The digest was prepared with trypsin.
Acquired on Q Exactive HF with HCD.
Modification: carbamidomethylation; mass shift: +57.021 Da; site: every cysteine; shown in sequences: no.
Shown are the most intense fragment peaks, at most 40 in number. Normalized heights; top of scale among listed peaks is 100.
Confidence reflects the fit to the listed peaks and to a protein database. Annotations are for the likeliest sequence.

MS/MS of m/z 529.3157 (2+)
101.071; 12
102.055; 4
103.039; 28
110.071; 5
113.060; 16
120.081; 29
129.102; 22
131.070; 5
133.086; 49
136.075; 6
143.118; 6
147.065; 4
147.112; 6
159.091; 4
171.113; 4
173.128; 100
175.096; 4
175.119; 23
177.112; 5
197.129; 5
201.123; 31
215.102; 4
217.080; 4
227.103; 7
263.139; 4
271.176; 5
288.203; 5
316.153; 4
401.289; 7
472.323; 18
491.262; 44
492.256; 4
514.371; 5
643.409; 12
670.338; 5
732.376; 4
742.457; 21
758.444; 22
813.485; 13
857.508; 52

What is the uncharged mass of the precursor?
1056.617 Da; that is (m/z − 1.00728) times 2.

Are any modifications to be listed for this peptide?
The answer is no.

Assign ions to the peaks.
175.119 [y1+], 288.203 [y2+], 401.289 [y3+], 514.371 [y4+], 643.409 [y5+], 758.444 [y6+], 857.508 [y7+], 201.123 [b2+], 271.176 [y2-NH3+], 173.128 [a2+], 215.102 [VD internal], 102.055 [imm(E)]

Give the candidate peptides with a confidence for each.
TVVDELLIR (confidence 99%)

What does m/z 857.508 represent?
The signal at m/z 857.508 is annotated y7+: the last 7 residues (VDELLIR), charge 1+.